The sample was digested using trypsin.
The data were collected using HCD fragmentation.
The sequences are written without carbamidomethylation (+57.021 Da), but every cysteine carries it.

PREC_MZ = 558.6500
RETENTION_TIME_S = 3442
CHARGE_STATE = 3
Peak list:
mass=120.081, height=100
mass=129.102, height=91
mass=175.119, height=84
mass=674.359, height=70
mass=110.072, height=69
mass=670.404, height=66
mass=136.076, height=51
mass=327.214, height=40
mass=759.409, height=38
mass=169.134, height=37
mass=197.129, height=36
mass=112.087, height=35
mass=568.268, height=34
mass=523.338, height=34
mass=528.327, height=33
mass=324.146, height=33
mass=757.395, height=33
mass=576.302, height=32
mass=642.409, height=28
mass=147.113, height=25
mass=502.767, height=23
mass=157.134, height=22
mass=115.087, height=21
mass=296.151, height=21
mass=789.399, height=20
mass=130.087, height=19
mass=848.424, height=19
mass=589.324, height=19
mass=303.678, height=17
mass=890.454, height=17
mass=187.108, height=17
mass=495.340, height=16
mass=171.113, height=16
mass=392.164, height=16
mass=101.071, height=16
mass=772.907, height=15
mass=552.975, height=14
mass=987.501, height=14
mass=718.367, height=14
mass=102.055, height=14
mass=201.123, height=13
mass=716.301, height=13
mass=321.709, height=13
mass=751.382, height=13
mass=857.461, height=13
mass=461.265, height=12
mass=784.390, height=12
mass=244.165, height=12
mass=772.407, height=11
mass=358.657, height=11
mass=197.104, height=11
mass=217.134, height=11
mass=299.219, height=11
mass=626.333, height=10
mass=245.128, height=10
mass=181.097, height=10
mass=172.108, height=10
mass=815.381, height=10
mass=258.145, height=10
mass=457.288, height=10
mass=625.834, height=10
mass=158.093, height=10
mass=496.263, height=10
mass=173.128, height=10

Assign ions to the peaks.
{"101.071": "imm. Q", "102.055": "imm. E", "112.087": "imm. R-NH3", "120.081": "imm. F", "158.093": "y1-NH3", "169.134": "PV-CO internal", "171.113": "b2", "175.119": "y1", "197.129": "PV internal", "217.134": "FP-CO internal", "245.128": "FP internal", "299.219": "a3", "303.678": "y4++", "327.214": "b3", "461.265": "y3-NH3", "495.340": "a5", "502.767": "y8++", "523.338": "b5", "552.975": "parent-NH3+++", "576.302": "y9++", "589.324": "y4-NH3", "625.834": "y10++", "626.333": "y10++ isotope", "642.409": "a6", "670.404": "b6", "674.359": "y11++", "718.367": "y5-NH3", "772.407": "y13-NH3++", "772.907": "y13-NH3++ isotope", "789.399": "y6-NH3", "890.454": "y7-NH3", "987.501": "y8-NH3"}

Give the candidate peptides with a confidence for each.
{"LGRPVFPTAEQFRR": 0.90}

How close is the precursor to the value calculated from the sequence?
The m/z calculates to 558.6460, so the error is +7.2 ppm.

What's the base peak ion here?
That's imm. F at m/z 120.081, in other words the immonium ion of phenylalanine.